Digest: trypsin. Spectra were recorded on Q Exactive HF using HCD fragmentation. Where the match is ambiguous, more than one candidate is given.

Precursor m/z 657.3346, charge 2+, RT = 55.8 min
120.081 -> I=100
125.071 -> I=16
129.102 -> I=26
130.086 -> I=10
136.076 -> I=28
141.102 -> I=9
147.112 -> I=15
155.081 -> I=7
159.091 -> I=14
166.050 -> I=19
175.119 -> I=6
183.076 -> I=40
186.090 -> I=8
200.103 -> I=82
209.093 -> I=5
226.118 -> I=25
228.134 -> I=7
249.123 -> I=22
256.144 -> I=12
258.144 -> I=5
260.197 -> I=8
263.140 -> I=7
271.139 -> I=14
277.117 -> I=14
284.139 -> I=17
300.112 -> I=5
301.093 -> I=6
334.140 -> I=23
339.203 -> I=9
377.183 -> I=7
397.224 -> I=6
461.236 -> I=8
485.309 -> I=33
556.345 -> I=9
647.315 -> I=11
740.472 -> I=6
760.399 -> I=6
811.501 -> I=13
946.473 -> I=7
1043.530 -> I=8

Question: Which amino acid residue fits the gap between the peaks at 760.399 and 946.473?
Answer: The residue matching the gap of 186.074 is tryptophan (W), residue mass 186.079.

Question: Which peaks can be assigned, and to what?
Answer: y1 147.112 | y4 461.236 | y5 647.315 | y6 760.399 | y7 946.473 | y8 1043.530 | b2 200.103 | b3 271.139 | y1-H2O 129.102 | y1-NH3 130.086 | y2-H2O 258.144 | b2-NH3 183.076 | internal PWL 397.224 | imm(W) 159.091

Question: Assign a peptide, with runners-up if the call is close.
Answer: AQAPWLWNAEK [near certain, 99%]

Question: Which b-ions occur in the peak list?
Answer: b2 and b3.

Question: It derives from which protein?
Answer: Glycosyl hydrolase family 18 protein (OB959_22070, A0AAW7I2H2, Aeromonas bestiarum), residues 703 to 713; the same sequence is also encoded elsewhere (other genes: 1).